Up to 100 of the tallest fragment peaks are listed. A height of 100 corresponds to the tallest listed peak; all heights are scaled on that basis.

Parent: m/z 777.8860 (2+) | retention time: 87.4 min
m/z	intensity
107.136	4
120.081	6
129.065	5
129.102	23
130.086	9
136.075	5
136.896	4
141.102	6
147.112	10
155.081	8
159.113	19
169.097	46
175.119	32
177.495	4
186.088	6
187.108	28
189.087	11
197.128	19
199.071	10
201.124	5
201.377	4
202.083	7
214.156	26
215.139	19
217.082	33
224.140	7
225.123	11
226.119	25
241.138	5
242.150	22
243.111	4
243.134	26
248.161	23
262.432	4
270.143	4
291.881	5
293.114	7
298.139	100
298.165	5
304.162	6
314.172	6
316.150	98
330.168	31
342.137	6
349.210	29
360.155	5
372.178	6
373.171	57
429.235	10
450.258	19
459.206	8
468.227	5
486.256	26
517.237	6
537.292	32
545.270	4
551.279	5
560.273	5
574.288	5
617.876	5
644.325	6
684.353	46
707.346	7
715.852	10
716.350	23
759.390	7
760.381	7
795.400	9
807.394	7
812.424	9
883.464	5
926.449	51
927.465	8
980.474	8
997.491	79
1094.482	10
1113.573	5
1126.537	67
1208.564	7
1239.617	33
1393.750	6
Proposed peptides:
- VSELEANQFSTTTK | near certain
Modified residues: none
Molecular formula: C66H107N17O26
Precursor error: +0.1 ppm
Cleavages seen: 12 of 13
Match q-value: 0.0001
Neutral mass: 1553.757 Da
Annotation: b3-H2O = 298.14, b3 = 316.15, y9 = 997.49, y10 = 1126.54, y8 = 926.45, y6 = 684.35, b2-H2O = 169.10, internal SE = 217.08, y11 = 1239.62, y5 = 537.29, internal SEL = 330.17, y3 = 349.21, b2 = 187.11, internal EL = 243.13, y1-H2O = 129.10, y2 = 248.16, a2 = 159.11, y4 = 450.26, internal EL-CO = 215.14, internal EL-H2O = 225.12, internal ST = 189.09, b4 = 429.24, y1 = 147.11, internal SE-H2O = 199.07, y7 = 812.42, y1-NH3 = 130.09, y7-NH3 = 795.40, internal SELE = 459.21, y9-NH3 = 980.47, internal LEA = 314.17, internal AN = 186.09, internal ELE = 372.18, imm F = 120.08, internal NQ = 243.11

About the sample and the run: Cell pellets lysed in SDT buffer with bead beating and heating; FASP tryptic digestion; nanoLC on 50 cm PepMap C18 column, 260 min gradient, Q Exactive Plus Orbitrap; 13C/12C of peptides by Calis-p. Sample details: organism: cyanobacterial consortium (Candidatus Phormidium alkaliphilum with heterotrophic bacteria); material: cell pellet; treatment: 13C-bicarbonate (2% 13C); setting: stirred photobioreactor, 16:8 h light:dark. Enzymatic digestion was performed using trypsin. Method used for fragmentation: HCD.